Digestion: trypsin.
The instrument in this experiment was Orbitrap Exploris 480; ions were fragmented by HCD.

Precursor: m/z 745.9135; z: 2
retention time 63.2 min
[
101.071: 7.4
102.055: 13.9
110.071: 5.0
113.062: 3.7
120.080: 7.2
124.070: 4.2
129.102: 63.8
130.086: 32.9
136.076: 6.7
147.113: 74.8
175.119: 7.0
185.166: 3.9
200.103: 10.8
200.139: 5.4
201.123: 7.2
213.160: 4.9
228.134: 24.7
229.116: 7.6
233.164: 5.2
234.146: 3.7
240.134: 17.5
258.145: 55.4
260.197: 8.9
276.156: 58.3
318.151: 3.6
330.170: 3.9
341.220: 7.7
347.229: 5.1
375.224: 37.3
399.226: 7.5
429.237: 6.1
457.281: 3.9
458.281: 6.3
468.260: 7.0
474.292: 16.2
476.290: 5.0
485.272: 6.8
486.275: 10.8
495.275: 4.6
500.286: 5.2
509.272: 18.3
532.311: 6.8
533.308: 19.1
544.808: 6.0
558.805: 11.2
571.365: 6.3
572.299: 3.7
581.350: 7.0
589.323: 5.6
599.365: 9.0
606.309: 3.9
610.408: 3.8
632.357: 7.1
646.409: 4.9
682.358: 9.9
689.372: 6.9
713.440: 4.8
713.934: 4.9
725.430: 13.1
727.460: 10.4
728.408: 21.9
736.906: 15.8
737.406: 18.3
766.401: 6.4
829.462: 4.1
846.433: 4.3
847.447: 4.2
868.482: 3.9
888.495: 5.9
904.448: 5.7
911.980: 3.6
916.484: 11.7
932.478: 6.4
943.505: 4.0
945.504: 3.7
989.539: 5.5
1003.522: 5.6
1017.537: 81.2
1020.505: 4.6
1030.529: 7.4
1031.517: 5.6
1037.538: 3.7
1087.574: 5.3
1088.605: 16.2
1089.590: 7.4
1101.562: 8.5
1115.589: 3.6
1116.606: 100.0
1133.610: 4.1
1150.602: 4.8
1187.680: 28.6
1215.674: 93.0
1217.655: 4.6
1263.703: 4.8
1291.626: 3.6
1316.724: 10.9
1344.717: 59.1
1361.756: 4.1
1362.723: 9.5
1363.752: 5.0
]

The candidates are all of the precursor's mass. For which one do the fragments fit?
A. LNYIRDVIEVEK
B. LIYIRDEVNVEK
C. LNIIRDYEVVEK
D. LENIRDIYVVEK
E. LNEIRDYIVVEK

C. Count of matched b and y ions: 11 for A, 8 for B, 20 for C, 11 for D and 15 for E.

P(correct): 0.99
Peak assignments: 102.06 = imm(E); 129.10 = y1-H2O; 130.09 = y1-NH3; 136.08 = imm(Y); 147.11 = y1; 200.14 = a2; 201.12 = int. EV-CO; 228.13 = b2; 229.12 = int. EV; 258.15 = y2-H2O; 276.16 = y2; 341.22 = b3; 375.22 = y3; 474.29 = y4; 509.27 = b8^2; 558.81 = b9^2; 610.41 = b5; 632.36 = y10^2; 689.37 = y11^2; 725.43 = b6; 736.91 = precursor-H2O^2; 737.41 = precursor-NH3^2; 766.40 = y6; 888.50 = b7; 989.54 = a8; 1017.54 = b8; 1020.51 = y8-NH3; 1088.61 = a9; 1116.61 = b9; 1150.60 = y9; 1187.68 = a10; 1215.67 = b10; 1263.70 = y10; 1316.72 = a11; 1344.72 = b11